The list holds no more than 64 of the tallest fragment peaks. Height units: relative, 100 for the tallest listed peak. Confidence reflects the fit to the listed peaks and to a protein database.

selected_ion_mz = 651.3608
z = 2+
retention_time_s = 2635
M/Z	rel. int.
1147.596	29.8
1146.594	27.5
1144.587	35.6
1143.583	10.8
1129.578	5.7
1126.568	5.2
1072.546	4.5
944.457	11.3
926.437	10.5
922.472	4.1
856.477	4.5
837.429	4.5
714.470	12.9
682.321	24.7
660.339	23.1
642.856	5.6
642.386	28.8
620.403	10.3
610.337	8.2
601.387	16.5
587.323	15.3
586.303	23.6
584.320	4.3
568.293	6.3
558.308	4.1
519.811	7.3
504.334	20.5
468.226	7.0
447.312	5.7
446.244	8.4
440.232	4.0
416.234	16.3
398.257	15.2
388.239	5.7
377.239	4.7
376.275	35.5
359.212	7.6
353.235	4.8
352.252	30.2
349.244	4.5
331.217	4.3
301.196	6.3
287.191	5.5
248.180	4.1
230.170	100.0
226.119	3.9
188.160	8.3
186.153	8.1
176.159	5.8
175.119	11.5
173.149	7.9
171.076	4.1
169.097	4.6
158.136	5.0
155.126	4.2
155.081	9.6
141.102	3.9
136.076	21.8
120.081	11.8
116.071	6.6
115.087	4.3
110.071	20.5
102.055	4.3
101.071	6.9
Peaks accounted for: -
What it could be: not identified
Precursor neutral mass: 1300.707 Da

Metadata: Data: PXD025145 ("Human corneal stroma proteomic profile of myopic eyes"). Source organism: Homo sapiens. Recorded for this sample: run type: fraction series; material: corneal stroma tissue (surgical lenticule); clinical group: myopia; tmt channels: low myopia (3 pools) and high myopia (3 pools); fraction: fraction 5. The proteins had been digested by trypsin. The instrument in this experiment was Q Exactive; ions were fragmented by HCD.